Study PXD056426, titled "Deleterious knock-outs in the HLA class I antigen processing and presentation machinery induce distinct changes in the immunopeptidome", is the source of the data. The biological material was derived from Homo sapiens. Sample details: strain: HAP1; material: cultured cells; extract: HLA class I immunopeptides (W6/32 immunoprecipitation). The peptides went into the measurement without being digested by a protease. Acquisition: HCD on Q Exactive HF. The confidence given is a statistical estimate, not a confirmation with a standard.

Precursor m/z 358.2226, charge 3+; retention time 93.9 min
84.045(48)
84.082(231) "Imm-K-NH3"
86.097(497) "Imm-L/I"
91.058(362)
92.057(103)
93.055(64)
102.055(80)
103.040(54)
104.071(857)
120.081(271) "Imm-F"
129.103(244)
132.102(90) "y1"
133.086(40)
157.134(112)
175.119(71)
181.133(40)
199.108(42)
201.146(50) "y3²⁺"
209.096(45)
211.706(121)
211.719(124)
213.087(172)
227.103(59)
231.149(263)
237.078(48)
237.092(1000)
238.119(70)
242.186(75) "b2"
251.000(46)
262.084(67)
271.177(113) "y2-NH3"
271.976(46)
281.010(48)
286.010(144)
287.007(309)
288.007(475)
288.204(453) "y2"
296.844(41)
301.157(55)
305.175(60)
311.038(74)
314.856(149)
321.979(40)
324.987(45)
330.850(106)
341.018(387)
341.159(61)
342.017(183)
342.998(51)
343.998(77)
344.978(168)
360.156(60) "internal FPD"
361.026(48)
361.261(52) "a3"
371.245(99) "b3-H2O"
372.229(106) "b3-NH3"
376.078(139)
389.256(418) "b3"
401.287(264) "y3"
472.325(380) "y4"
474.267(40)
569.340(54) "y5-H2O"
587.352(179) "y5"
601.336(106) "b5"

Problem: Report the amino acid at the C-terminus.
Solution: Leucine or isoleucine, L/I.

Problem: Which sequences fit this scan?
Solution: {"KLFPDAIRL": "99%"}

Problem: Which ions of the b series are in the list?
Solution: b2, b3 and b5.

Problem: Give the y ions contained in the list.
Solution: y1, y2, y3, y4 and y5.

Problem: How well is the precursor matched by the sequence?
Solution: From the calculated m/z, 358.2220, an error of +1.8 ppm follows.